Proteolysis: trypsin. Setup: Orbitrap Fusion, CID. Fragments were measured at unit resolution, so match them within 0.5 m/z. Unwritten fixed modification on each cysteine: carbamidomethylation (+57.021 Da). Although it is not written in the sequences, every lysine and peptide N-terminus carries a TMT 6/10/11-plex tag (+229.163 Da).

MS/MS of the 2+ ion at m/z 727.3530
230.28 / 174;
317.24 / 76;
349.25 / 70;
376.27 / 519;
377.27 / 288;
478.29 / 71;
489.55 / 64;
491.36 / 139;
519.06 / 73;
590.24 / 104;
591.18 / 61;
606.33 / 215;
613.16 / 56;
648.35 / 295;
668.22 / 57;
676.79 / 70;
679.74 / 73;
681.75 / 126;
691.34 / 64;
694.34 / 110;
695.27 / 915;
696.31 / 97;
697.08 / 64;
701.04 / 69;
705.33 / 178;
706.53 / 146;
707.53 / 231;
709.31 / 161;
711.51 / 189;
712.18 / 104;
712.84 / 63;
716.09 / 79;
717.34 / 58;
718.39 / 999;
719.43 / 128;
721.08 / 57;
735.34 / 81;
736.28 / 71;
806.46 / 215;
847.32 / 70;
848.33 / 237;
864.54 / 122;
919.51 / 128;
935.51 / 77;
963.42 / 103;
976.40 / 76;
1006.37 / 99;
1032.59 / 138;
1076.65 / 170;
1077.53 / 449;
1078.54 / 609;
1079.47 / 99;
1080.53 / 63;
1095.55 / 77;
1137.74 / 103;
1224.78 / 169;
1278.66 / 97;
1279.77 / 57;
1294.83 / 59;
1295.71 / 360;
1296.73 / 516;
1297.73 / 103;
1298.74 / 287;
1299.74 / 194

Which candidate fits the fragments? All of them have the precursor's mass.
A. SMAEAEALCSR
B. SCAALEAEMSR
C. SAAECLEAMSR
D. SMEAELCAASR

Answer: A

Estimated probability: 99%
Peak annotations:
* 317.24 = b1
* 491.36 = a3
* 606.33 = y5
* 648.35 = b4
* 691.34 = a5
* 718.39 = p-H2O 2+
* 735.34 = y6
* 806.46 = y7
* 848.33 = b6
* 919.51 = b7
* 935.51 = y8
* 1006.37 = y9
* 1032.59 = b8